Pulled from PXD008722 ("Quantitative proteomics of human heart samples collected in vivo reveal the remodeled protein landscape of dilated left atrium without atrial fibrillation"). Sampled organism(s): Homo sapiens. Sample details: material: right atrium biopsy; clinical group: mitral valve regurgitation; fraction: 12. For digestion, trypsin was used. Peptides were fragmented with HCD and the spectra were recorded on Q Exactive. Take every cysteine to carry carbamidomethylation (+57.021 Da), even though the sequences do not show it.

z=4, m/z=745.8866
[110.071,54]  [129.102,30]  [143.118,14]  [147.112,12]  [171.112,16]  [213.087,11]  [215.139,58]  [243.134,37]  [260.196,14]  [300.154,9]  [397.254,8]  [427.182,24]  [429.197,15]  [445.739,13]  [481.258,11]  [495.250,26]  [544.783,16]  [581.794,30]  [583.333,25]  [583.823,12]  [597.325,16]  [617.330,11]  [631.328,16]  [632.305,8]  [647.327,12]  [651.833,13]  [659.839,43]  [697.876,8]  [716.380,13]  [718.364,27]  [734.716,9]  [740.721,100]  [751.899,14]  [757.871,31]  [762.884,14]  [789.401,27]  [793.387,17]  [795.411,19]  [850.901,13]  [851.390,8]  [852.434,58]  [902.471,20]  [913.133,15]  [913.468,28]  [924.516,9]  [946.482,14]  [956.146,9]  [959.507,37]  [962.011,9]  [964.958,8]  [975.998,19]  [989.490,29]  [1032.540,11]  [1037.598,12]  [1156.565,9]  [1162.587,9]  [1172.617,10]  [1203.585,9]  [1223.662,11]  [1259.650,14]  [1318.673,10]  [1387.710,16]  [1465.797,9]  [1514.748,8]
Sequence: LEGELKGPKVDIDAPDVDVHGPDWHLK as its M+1 isotope 99%
Formula: C134H207N35O42 | Calculated monoisotopic mass: 2978.5138 Da | Explained intensity: 52% | Bonds covered: 19 of 26 | Protein: Neuroblast differentiation-associated protein AHNAK (AHNAK, Q09666) | Residues: 722-748 | Organism: Homo sapiens
Interpreted peaks:
[110.071,54] [H immonium]  [129.102,30] [y1-H2O]  [143.118,14] [none]  [147.112,12] [y1]  [171.112,16] [none]  [213.087,11] [internal PD]  [215.139,58] [a2]  [243.134,37] [b2]  [260.196,14] [y2]  [300.154,9] [b3]  [397.254,8] [y3]  [427.182,24] [internal PDVD]  [429.197,15] [b4]  [445.739,13] [none]  [481.258,11] [none]  [495.250,26] [y8^2]  [544.783,16] [y9^2]  [581.794,30] [none]  [583.333,25] [y4]  [583.823,12] [b11^2]  [597.325,16] [none]  [617.330,11] [none]  [631.328,16] [b18^3]  [632.305,8] [none]  [647.327,12] [none]  [651.833,13] [y11^2]  [659.839,43] [none]  [697.876,8] [b13^2]  [716.380,13] [none]  [718.364,27] [none]  [734.716,9] [none]  [740.721,100] [none]  [751.899,14] [none]  [757.871,31] [y13^2]  [762.884,14] [none]  [789.401,27] [none]  [793.387,17] [y14^2]  [795.411,19] [y6]  [850.901,13] [y15^2]  [851.390,8] [none]  [852.434,58] [y7]  [902.471,20] [none]  [913.133,15] [y25^3]  [913.468,28] [y25^3 iso1]  [924.516,9] [none]  [946.482,14] [b18^2]  [956.146,9] [y26^3]  [959.507,37] [none]  [962.011,9] [none]  [964.958,8] [y17^2]  [975.998,19] [none]  [989.490,29] [y8]  [1032.540,11] [none]  [1037.598,12] [none]  [1156.565,9] [none]  [1162.587,9] [none]  [1172.617,10] [none]  [1203.585,9] [y10]  [1223.662,11] [none]  [1259.650,14] [none]  [1318.673,10] [none]  [1387.710,16] [none]  [1465.797,9] [b14]  [1514.748,8] [none]